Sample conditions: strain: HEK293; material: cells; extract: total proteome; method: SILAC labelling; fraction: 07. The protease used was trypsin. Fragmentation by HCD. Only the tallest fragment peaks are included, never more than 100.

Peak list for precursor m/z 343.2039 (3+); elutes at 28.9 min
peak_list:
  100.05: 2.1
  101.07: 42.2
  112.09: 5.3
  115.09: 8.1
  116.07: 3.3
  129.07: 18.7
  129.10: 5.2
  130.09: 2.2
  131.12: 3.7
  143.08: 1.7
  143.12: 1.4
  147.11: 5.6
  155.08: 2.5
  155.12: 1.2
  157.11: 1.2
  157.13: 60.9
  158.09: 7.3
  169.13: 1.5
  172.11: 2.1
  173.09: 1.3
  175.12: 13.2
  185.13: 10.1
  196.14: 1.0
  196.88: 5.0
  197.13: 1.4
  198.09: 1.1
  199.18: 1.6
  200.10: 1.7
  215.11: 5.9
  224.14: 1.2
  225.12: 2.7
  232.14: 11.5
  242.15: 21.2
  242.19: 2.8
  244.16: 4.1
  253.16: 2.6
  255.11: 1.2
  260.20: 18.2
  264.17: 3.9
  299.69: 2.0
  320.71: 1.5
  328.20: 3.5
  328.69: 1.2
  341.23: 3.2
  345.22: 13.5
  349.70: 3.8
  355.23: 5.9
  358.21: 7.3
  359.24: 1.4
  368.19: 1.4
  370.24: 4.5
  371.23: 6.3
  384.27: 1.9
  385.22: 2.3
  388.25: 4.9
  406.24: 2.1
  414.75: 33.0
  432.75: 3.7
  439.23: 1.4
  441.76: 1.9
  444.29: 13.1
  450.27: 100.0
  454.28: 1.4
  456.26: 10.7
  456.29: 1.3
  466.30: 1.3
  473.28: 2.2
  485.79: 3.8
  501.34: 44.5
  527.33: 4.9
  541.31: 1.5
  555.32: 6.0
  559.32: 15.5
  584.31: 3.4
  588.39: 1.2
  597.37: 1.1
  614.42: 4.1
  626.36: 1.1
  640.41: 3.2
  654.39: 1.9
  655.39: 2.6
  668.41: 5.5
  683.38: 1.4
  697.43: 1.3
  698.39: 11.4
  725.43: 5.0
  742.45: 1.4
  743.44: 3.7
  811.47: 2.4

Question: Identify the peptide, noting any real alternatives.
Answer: GAALRDVLGR - secure

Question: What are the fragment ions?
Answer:
mz,ion
101.07,a2
112.09,R-NH3 immonium
115.09,internal AA-CO
129.07,b2
143.08,internal AA
157.11,y1-H2O
157.13,internal AL-CO
158.09,y1-NH3
172.11,a3
175.12,y1
185.13,internal AL
200.10,b3
215.11,y2-NH3
232.14,y2
328.20,y3-NH3
341.23,internal ALR
345.22,y3
349.70,y6-NH3^2
358.21,y6^2
385.22,internal LRD
406.24,y7-NH3^2
414.75,y7^2
441.76,y8-NH3^2
444.29,y4
450.27,y8^2
456.26,internal ALRD
485.79,y9^2
541.31,y5-H2O
559.32,y5
584.31,b6
655.39,a7
683.38,b7
698.39,y6-NH3
811.47,y7-NH3